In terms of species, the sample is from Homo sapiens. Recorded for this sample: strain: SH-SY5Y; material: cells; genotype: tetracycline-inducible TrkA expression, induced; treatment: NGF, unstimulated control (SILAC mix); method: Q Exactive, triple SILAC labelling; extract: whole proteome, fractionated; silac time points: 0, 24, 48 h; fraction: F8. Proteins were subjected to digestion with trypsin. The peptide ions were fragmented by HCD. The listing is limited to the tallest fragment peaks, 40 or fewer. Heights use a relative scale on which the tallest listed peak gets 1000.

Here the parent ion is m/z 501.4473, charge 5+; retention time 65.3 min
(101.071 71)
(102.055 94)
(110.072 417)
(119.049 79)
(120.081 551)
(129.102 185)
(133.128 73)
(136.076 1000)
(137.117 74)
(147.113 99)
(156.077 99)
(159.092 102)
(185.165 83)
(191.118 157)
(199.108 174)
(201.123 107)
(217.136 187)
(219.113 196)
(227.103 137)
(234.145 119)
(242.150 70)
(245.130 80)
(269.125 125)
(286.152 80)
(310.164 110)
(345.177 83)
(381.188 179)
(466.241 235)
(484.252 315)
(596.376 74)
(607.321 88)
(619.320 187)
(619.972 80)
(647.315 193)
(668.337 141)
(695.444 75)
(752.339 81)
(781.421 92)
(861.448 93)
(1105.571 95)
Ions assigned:
136.076  Imm-Y
120.081  Imm-F
110.072  Imm-H
484.252  b4
466.241  b4-H2O
647.315  b5
217.136  int PF-CO
619.320  a5
129.102  y1-H2O
199.108  int PT
227.103  int PE
269.125  b2-NH3
234.145  y2
147.113  y1
1105.571  y9
102.055  a1
861.448  y7
345.177  y3-H2O
752.339  int PELM[+15.9949]QH
245.130  int PF
286.152  b2
101.071  Imm-Q
Candidate sequences:
1. ERPTYPELM[+15.9949]QHPFFTLHESK	highly likely, 90%
PTMs: oxidation on M9
Calculated mass: 2502.2002 Da
Precursor mass error: -0.0 ppm
Intensity explained: 71%
Source protein: Dual specificity mitogen-activated protein kinase kinase 6 (MAP2K6, P52564)
Residues: 301-320